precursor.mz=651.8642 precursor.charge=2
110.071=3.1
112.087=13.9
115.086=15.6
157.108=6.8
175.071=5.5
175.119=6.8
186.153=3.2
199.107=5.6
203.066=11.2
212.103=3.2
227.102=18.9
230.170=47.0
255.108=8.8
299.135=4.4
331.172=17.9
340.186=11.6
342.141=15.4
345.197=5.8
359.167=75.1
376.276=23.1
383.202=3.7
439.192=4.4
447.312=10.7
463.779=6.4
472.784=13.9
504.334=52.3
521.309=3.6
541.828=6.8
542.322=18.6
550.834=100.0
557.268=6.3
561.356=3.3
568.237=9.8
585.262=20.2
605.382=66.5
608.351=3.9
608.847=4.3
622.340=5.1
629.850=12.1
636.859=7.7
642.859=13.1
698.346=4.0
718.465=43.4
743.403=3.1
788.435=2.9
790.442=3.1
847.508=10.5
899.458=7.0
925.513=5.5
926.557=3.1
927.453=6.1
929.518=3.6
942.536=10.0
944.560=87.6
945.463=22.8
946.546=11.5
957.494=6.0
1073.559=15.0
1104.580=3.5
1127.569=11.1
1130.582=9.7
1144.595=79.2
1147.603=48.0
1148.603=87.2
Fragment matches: 376.276 is y(1), 447.312 is y(2), 504.334 is y(3), 605.382 is y(4), 718.465 is y(5), 847.508 is y(6), 944.560 is y(7), 472.784 is y(7)²⁺, 550.834 is y(8)²⁺, 608.351 is y(9)²⁺, 203.066 is b(2), 359.167 is b(3), 585.262 is b(5), 698.346 is b(6), 927.453 is b(9), 926.557 is y(7)-H2O, 463.779 is y(7)-H2O²⁺, 541.828 is y(8)-H2O²⁺, 542.322 is y(8)-NH3²⁺, 342.141 is b(3)-NH3, 439.192 is b(4)-NH3, 568.237 is b(5)-NH3, 175.071 is a(2), 331.172 is a(3), 557.268 is a(5), 899.458 is a(9), 642.859 is precursor-H2O²⁺, 199.107 is int PE-CO, 227.102 is int PE, 340.186 is int PEL, 383.202 is int RPE, 112.087 is immonium R-NH3, 230.170 is tag ion, 608.847 is y(9)²⁺+i
ID: SDRPELTGAK(+229.16) (firm)
PTMs: a TMT 6/10/11-plex tag on K10; Molecular formula: C52[13C]4H96N15[15N]O19; Monoisotopic mass: 1301.7142 Da; Intensity explained: 65%; Cleavages seen: 9 of 9; Source protein: Electron transfer flavoprotein subunit alpha, mitochondrial (Etfa, Q99LC5); Organism: Mus musculus

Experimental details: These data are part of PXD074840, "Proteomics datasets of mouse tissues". Source organism: Mus musculus. Recorded for this sample: strain: C57BL/6N; sex: male and female mixed in TMT set. Peptides were generated by digestion with trypsin. Which instrument and fragmentation? Orbitrap Exploris 240 and HCD.